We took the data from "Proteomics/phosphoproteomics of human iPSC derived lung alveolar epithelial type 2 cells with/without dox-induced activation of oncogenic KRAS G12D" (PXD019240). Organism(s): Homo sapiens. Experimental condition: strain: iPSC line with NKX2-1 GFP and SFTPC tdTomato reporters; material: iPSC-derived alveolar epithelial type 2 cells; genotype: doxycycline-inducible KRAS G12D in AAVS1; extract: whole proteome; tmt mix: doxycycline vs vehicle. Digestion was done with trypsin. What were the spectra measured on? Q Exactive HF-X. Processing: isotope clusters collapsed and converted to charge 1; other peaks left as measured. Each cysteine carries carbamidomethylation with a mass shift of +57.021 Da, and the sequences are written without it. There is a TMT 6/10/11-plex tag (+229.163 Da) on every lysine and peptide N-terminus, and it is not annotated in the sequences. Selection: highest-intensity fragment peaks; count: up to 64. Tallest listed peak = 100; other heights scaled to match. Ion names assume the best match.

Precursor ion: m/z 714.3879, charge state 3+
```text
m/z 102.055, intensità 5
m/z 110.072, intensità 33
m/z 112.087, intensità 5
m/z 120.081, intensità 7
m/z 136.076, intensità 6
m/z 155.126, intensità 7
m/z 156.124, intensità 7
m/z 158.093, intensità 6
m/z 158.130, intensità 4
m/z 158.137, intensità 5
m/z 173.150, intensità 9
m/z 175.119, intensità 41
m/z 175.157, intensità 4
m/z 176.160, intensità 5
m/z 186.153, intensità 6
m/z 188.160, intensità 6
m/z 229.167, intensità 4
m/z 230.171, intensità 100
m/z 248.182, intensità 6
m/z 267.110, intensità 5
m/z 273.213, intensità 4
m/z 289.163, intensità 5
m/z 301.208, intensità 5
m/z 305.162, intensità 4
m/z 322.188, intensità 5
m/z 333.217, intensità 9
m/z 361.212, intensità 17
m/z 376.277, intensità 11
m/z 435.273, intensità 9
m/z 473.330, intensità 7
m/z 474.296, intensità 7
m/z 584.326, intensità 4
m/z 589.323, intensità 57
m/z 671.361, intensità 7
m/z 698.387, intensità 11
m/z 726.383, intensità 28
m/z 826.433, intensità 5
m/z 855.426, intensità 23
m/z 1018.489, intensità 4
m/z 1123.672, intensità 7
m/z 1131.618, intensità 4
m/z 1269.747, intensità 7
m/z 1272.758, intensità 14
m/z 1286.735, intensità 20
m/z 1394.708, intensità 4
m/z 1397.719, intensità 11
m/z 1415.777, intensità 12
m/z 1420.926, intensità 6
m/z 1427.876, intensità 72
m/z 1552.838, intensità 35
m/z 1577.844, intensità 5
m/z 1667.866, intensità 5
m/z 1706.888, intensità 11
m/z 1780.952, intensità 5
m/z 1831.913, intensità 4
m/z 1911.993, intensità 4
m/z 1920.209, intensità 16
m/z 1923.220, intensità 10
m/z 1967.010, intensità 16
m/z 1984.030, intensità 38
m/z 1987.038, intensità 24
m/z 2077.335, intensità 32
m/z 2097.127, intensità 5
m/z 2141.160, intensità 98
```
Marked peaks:
- y1+, 175.12
- y2+, 322.19
- y3+, 435.27
- y7+, 1123.67
- y8+, 1286.74
- y9+, 1415.78
- y10+, 1552.84
- y11+, 1667.87
- y12+, 1780.95
- b1+, 361.21
- b2+, 474.30
- b3+, 589.32
- b4+, 726.38
- b5+, 855.43
- b6+, 1018.49
- b9+, 1577.84
- b10+, 1706.89
- y1-NH3+, 158.09
- y2-NH3+, 305.16
- a1+, 333.22
- a4+, 698.39
- parent+, 2141.16
- imm E, 102.06
- imm H, 110.07
- imm R-NH3, 112.09
- imm F, 120.08
- imm Y, 136.08
- tag ion, 230.17
Top candidate: MLDHEYTTKEIFR
Probability: 0.99
Modified residues: only the fixed ones
Cleavages seen: 10 of 12
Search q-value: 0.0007
Protein match: DNA topoisomerase 1 (TOP1, P11387)
Species: Homo sapiens